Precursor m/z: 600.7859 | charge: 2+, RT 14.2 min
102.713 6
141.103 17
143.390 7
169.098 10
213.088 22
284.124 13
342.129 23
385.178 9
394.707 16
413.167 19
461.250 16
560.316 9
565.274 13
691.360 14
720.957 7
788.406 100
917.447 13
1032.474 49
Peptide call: APDEPMVTGQR
ID confidence: 99%
Modifications: none
Calculated mass: 1199.5605 Da
Error: -2.7 ppm
Bonds covered: 7 of 10
Protein: V-type ATP synthase alpha chain (atpA, A0A4P9CF48)
Location: 205-215
Taxon: Eubacterium maltosivorans
Cleavage: one end was not made by the enzyme
Order taken from the database: T8-R11
Labelled peaks:
102.713 6 unassigned
141.103 17 a2
143.390 7 unassigned
169.098 10 b2
213.088 22 int(PD)
284.124 13 b3
342.129 23 int(PDE)
385.178 9 unassigned
394.707 16 y7(2+)
413.167 19 b4
461.250 16 y4
560.316 9 y5
565.274 13 y10(2+)
691.360 14 y6
720.957 7 unassigned
788.406 100 y7
917.447 13 y8
1032.474 49 y9

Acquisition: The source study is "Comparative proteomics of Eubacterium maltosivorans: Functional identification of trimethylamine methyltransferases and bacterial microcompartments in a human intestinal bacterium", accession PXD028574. Sample origin: Eubacterium maltosivorans. Sample details: material: cells; medium: basal medium with 2.5 g/L peptone and 2.5 g/L yeast extract; treatment: carnitine; dose: 20 mM; time: late exponential phase. Proteins were proteolysed with trypsin. Note that the data were acquired on Orbitrap Exploris 480 with HCD fragmentation.